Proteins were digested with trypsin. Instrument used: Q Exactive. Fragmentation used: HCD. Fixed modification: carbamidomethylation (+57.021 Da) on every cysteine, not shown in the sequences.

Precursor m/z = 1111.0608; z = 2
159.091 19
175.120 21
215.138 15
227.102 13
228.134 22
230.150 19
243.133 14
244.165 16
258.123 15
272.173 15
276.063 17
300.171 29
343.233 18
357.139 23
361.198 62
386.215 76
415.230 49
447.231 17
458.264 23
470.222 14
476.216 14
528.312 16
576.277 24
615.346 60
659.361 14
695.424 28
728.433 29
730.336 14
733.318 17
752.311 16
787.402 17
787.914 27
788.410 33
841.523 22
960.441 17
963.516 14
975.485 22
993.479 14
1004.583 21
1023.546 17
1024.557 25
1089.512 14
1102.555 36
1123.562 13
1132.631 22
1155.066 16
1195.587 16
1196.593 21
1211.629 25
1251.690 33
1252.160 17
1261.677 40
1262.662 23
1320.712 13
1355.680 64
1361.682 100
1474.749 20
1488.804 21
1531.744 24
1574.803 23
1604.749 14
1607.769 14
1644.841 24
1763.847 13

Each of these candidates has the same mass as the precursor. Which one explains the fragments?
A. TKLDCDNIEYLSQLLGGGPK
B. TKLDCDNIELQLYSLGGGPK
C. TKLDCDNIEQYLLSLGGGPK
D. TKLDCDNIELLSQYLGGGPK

Answer: C
Matched fragment ions of the b and y series: 12 for A, 13 for B, 16 for C and 12 for D.

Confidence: firm, 99%
Ion assignments:
mz,ion
228.134,internal LGG
230.150,b2
244.165,y2
343.233,b3
415.230,y5
458.264,b4
528.312,y6
615.346,y7
728.433,y8
733.318,b6
841.523,y9
960.441,b8
1004.583,y10
1102.555,precursor-NH3 2+
1132.631,y11
1261.677,y12
1488.804,y14
1763.847,y16